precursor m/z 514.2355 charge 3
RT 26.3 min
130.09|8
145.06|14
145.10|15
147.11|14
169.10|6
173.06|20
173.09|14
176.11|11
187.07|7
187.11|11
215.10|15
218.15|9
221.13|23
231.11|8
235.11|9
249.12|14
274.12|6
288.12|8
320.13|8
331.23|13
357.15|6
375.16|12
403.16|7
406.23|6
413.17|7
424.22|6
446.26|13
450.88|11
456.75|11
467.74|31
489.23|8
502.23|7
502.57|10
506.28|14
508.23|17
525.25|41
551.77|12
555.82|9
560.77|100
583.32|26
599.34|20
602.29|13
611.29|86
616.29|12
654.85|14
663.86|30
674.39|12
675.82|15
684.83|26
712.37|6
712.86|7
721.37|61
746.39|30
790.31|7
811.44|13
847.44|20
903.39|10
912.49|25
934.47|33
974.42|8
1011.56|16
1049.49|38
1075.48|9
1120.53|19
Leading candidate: GDFTADSTYHDLAK 99%
Elemental formula: C67H97N17O25; Share of listed intensity explained: 63%; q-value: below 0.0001; Protein: Glucose-6-phosphate 1-dehydrogenase (zwf2, A0A0D8FTF9); Position in protein: 95-108; Organism: Ferrimicrobium acidiphilum; Observed mass: 1539.685 Da
Annotation:
y1	147.11
y2	218.15
y3	331.23
y4	446.26
y5	583.32
y6	746.39
y7	847.44
y7 2+	424.22
y8	934.47
y8 2+	467.74
y9	1049.49
y9 2+	525.25
y10	1120.53
y10 2+	560.77
y11 2+	611.29
y12 2+	684.83
b2	173.06
b3	320.13
y1-NH3	130.09
y10-H2O 2+	551.77
y11-H2O 2+	602.29
y12-H2O 2+	675.82
b4-H2O	403.16
a2	145.06
prec-H2O 3+	508.23
internal TA-CO	145.10
internal TA	173.09
internal AD	187.07
internal FT-CO	221.13
internal FT-H2O	231.11
internal FT	249.12
internal TAD	288.12

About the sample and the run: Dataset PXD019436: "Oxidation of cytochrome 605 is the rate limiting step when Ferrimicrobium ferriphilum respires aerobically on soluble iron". Sampled organism(s): Ferrimicrobium acidiphilum DSM 19497. Protease used: trypsin. Data were collected with HCD fragmentation on Orbitrap Fusion.